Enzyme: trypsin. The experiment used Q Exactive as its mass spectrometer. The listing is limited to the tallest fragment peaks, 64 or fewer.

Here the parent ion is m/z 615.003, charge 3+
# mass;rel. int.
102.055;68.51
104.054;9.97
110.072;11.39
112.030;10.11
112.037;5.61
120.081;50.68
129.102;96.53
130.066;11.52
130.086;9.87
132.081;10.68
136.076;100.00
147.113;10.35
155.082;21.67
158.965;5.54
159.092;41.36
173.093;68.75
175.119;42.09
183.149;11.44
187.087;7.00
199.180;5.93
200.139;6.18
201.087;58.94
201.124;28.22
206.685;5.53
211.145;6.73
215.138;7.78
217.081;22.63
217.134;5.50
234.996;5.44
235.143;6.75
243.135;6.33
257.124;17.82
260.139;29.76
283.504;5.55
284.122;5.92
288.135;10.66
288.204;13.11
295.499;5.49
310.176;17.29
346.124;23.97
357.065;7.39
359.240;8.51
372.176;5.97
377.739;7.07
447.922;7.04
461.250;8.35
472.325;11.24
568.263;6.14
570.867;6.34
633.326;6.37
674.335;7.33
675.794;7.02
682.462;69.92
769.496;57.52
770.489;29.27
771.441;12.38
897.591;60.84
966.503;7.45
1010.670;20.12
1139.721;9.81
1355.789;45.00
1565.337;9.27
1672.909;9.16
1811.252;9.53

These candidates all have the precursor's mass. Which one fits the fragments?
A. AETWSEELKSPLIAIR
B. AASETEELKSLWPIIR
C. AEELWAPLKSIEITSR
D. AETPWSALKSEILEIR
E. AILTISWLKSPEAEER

Answer: A
b and y ions with a match: 12 for A, 2 for B, 2 for C, 4 for D and 1 for E.

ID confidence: very high, 99%
Assignments:
102.055,immonium E
159.092,immonium W
173.093,a2+
175.119,y1+
201.087,b2+
284.122,b3-H2O+
288.204,y2+
346.124,internal SEE
359.240,y3+
372.176,internal EEL
472.325,y4+
682.462,y6+
769.496,y7+
771.441,y13++
897.591,y8+
1010.670,y9+
1139.721,y10+
1355.789,y12+